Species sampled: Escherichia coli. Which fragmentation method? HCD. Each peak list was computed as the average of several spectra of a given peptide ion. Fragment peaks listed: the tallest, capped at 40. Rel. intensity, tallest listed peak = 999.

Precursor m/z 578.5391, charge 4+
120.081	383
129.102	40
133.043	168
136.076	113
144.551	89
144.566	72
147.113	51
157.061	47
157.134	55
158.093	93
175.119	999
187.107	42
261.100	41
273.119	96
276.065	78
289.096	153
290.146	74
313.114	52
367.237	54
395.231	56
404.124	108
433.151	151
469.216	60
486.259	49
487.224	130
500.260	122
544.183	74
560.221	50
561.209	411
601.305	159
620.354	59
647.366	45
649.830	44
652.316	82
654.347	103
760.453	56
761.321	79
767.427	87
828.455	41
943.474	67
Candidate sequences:
- KEDIPALAQAALDDVC(+57.02)TGGNPR [90%]
Formula: C96H159N29O35S
Calculated mass: 2310.1274 Da
Explained intensity: 39%
Bond coverage: 7 of 21
Protein: Lactaldehyde reductase (fucO, P0A9S1)
Protein positions: 346-367
Species: Escherichia coli
Residues the ladder does not order: K1-I4, P5-A6, A8-V15, G18-P21
Fragment assignments: 175.12 (y1+); 500.26 (y5+); 601.31 (y6+); 761.32 (y7+); 486.26 (b4+); 654.35 (b6+); 767.43 (b7+); 158.09 (y1-NH3+); 133.04 (imm(C(cam)))